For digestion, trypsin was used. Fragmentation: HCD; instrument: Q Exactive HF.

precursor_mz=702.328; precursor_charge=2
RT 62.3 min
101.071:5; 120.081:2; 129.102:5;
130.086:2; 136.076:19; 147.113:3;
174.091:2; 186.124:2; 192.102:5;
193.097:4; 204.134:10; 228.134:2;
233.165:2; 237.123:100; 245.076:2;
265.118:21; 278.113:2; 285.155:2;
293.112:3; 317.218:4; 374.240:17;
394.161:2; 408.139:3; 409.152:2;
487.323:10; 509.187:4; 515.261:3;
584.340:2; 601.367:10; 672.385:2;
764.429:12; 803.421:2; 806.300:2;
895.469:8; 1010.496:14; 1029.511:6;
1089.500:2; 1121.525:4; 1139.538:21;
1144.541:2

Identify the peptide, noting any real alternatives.
- TYEDMYNLGLGK, probability 0.99

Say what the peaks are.
129.102	y1-H2O
130.086	y1-NH3
136.076	immonium Y
147.113	y1
186.124	y2-H2O
204.134	y2
228.134	internal NL
237.123	a2
245.076	internal ED
265.118	b2
278.113	internal YN
285.155	internal NLG
293.112	internal YE
317.218	y3
374.240	y4
394.161	b3
408.139	internal YED
409.152	internal MYN
487.323	y5
509.187	b4
584.340	y6-NH3
601.367	y6
764.429	y7
895.469	y8
1010.496	y9
1121.525	y10-H2O
1139.538	y10

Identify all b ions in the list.
b2, b3 and b4.

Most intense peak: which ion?
The ion observed at m/z 237.123 is a2. It represents the first 2 residues (TY), charge 1+, minus CO.

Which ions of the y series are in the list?
y1, y2, y3, y4, y5, y6, y7, y8, y9 and y10.

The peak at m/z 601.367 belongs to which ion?
The ion observed at m/z 601.367 is y6. It represents the last 6 residues (NLGLGK), charge 1+.